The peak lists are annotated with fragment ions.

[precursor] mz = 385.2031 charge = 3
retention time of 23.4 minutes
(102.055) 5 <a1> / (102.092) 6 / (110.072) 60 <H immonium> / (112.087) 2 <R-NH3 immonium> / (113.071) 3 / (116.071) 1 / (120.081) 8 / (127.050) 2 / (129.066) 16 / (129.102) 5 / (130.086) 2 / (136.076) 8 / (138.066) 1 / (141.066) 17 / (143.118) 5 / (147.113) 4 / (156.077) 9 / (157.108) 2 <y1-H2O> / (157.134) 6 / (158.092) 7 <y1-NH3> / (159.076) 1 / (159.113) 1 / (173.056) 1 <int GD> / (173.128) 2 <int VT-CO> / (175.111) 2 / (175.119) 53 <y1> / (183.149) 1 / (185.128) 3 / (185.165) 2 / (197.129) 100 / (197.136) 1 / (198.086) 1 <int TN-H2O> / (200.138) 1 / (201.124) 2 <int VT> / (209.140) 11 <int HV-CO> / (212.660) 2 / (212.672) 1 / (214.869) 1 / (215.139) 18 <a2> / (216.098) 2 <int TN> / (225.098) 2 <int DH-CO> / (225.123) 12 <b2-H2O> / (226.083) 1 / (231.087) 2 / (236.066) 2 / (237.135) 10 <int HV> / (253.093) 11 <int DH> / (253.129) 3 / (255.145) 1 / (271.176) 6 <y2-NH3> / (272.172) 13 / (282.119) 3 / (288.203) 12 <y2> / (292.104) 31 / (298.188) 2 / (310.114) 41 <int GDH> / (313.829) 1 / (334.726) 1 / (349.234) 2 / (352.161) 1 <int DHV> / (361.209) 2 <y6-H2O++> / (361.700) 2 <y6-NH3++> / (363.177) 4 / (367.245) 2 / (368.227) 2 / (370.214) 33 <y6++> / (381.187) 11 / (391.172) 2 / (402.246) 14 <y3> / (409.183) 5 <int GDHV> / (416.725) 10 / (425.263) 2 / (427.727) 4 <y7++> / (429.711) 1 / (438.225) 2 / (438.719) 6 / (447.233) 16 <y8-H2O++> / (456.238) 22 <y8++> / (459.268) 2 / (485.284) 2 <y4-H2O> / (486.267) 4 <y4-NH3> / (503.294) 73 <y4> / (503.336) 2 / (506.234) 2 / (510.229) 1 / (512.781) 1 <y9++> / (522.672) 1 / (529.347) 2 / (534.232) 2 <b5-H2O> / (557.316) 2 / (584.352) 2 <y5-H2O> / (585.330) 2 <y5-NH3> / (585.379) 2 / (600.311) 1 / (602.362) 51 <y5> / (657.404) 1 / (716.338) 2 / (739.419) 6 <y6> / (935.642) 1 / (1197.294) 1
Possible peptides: {"ELGDHVTNLR": "99%"}
Modified residues: none | Calculated mass: 1152.5887 Da | Mass error: -1.1 ppm | Bond coverage: 9 of 9 | Protein: Ferritin heavy chain (FTH1, P02794) | Residues: 148-157 | Protein's organism: Homo sapiens | Measured neutral mass: 1152.587 Da

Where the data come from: The biological material was derived from Homo sapiens. Recorded for this sample: material: brain microvessels; extract: tryptic peptides (FASP). Peptides were generated by digestion with trypsin. MS/MS on Q Exactive HF, fragmentation by HCD.